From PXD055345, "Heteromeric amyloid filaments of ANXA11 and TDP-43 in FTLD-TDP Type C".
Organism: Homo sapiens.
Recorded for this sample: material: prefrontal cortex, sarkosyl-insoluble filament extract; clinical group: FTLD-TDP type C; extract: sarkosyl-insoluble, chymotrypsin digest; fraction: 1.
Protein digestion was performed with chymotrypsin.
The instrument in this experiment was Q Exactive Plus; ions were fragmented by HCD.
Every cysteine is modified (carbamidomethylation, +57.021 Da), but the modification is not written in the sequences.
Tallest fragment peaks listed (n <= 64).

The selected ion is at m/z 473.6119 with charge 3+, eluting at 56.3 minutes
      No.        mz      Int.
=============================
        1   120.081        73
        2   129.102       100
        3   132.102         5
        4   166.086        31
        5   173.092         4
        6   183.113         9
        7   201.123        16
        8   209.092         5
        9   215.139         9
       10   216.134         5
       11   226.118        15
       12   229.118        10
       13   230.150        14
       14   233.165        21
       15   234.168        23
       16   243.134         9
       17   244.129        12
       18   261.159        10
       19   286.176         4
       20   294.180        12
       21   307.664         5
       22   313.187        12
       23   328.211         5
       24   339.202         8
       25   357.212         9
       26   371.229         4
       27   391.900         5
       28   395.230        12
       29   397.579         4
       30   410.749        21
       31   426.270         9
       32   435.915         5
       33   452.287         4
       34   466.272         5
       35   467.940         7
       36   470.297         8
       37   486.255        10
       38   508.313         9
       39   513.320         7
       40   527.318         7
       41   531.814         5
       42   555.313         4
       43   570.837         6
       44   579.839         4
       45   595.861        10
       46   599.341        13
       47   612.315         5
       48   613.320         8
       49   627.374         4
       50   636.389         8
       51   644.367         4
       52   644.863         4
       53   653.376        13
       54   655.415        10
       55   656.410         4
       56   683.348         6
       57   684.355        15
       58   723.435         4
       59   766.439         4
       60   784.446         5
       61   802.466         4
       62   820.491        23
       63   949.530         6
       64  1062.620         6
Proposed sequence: LDKLEPSKITKF
Conf.: 0.99
Alternatives: none close
Chemical formula: C66H111N15O19
Calculated monoisotopic mass: 1417.8181 Da
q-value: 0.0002
Protein: ATP synthase F(1) complex subunit alpha, mitochondrial (ATP5F1A, P25705)
Location: 496-507
Protein's organism: Homo sapiens
Order not shown by the fragments: S7-K8
What each peak is: y1 = 166.09, y2 = 294.18, y3 = 395.23, y4 = 508.31, y6 = 723.44, y7 = 820.49, y7²⁺ = 410.75, y8 = 949.53, y9 = 1062.62, y9²⁺ = 531.81, y10²⁺ = 595.86, y10³⁺ = 397.58, y11²⁺ = 653.38, y11³⁺ = 435.92, b2 = 229.12, b3 = 357.21, b4 = 470.30, b5 = 599.34, b11²⁺ = 627.37, y11-H2O²⁺ = 644.37, y11-NH3²⁺ = 644.86, b3-H2O = 339.20, b4-H2O = 452.29, a2 = 201.12, prec-NH3³⁺ = 467.94, int IT = 215.14, int SK = 216.13, int TK = 230.15, int LE = 243.13, int DK = 244.13, int PSK = 313.19, int KLE = 371.23, int PSKI = 426.27, int DKLE = 486.26, int PSKIT = 527.32, int PSKITK = 655.42, immonium F = 120.08